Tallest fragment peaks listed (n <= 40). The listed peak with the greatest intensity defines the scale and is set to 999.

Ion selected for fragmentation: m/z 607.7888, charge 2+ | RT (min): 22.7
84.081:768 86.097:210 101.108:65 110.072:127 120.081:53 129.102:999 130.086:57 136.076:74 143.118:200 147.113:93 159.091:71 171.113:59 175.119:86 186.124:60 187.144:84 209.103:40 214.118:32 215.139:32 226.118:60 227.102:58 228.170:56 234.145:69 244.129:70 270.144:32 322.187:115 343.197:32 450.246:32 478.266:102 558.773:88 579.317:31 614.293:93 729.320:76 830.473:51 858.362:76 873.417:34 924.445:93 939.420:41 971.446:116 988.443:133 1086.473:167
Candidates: {"KDLEDYQ[Deamidated]FR": "30%"}
Ion assignments:
84.081 768 K-NH3 immonium
86.097 210 L/I immonium
101.108 65 a1
110.072 127 ?
120.081 53 F immonium
129.102 999 ?
130.086 57 ?
136.076 74 Y immonium
143.118 200 ?
147.113 93 ?
159.091 71 ?
171.113 59 ?
175.119 86 y1
186.124 60 ?
187.144 84 ?
209.103 40 ?
214.118 32 ?
215.139 32 ?
226.118 60 b2-H2O
227.102 58 b2-NH3
228.170 56 ?
234.145 69 ?
244.129 70 b2
270.144 32 ?
322.187 115 y2
343.197 32 ?
450.246 32 ?
478.266 102 ?
558.773 88 ?
579.317 31 ?
614.293 93 y4
729.320 76 y5
830.473 51 ?
858.362 76 y6
873.417 34 ?
924.445 93 ?
939.420 41 ?
971.446 116 y7
988.443 133 ?
1086.473 167 y8

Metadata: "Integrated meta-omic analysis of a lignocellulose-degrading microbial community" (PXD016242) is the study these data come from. Sample details: organism: SEM1b microbial consortium (Ruminiclostridium thermocellum, Coprothermobacter proteolyticus, Methanothermobacter thermautotrophicus and others); material: cells from culture; medium: spruce cellulose medium; time: 23 h. The protein sample was treated with trypsin for digestion. For these measurements the instrument was Q Exactive and fragmentation was done by HCD.